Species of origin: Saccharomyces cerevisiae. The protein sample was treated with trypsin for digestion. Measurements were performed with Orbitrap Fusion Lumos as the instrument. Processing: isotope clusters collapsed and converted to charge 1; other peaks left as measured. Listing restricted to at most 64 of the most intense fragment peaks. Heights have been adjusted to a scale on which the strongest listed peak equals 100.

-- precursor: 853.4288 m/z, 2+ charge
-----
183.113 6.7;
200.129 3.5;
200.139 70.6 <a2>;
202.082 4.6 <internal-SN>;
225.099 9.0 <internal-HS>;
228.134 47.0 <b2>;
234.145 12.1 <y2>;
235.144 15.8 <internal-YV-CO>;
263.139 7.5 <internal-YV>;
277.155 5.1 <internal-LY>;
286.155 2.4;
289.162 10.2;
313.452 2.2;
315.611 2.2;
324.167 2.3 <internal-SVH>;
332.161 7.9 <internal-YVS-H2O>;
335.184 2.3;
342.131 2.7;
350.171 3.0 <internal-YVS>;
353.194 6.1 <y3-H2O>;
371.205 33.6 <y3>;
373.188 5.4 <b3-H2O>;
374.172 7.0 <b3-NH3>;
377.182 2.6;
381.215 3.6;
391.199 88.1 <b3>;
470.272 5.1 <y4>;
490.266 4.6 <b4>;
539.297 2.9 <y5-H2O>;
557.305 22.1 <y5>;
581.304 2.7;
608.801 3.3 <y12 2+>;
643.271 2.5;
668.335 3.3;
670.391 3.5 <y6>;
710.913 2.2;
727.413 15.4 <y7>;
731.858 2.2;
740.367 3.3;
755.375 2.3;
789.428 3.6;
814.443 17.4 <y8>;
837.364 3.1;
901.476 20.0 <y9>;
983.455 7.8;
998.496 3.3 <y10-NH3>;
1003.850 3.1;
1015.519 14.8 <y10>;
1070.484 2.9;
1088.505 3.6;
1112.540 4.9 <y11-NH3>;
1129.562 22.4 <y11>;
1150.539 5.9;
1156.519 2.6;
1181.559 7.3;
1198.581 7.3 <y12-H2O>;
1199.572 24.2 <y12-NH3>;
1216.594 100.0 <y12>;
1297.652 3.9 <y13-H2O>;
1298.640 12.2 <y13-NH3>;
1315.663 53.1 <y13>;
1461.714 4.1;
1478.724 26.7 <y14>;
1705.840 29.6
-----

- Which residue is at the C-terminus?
  Lysine [K].

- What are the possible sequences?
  {"NLYVSNNSSGLSVHSK": "very strong"}

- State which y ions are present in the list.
  y2, y3, y4, y5, y6, y7, y8, y9, y10, y11, y12, y13 and y14.

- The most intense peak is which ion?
  The ion observed at m/z 1216.594 is y12. It represents the last 12 residues (SNNSSGLSVHSK), charge 1+.

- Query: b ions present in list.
  b2, b3 and b4.

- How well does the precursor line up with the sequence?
  Computed m/z 853.4288, giving 0.0 ppm error.